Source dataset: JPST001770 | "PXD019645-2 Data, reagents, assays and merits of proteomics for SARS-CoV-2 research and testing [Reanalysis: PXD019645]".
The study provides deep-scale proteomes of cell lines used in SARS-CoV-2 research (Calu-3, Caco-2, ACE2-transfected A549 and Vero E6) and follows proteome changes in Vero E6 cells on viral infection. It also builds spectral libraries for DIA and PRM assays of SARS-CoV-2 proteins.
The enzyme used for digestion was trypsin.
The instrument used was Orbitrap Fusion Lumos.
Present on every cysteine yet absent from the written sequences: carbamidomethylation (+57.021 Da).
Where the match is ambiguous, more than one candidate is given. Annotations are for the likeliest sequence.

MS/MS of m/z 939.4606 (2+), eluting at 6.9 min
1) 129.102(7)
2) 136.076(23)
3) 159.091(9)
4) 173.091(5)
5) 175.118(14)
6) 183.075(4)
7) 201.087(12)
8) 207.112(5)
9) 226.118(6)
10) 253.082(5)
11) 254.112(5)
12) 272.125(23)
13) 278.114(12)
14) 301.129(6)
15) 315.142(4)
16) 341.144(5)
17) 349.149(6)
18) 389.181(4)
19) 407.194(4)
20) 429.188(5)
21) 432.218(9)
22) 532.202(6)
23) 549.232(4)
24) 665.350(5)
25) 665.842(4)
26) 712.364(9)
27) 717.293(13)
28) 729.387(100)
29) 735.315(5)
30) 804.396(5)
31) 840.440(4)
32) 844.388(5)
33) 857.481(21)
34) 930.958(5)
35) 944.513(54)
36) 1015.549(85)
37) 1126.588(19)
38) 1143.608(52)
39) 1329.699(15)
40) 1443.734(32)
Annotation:
- 175.118: y1 +R
- 432.218: y3 +QE
- 729.387: y6 +PTV
- 857.481: y7 +K
- 944.513: y8 +S
- 1015.549: y9 +A
- 1143.608: y10 +Q
- 1329.699: y11 +W
- 665.350: y11++
- 1443.734: y12 +N
- 201.087: b2 +EA
- 272.125: b3 +A
- 549.232: b5 +YN
- 735.315: b6 +W
- 712.364: y6-NH3
- 1126.588: y10-NH3
- 183.075: b2-H2O
- 254.112: b3-H2O
- 532.202: b5-NH3
- 717.293: b6-H2O
- 173.091: a2
- 930.958: prec-NH3++
- 278.114: int YN
- 301.129: int NW
- 315.142: int WQ
- 349.149: int AYN
- 429.188: int NWQ
- 136.076: imm(Y)
- 159.091: imm(W)
Proposed peptide: EAAYNWQASKPTVQER - firm
Mods: none
Chemical formula: C82H124N24O27
Calculated monoisotopic mass: 1876.9068 Da
Matched intensity: 91%
Precursor neutral mass: 1876.907 Da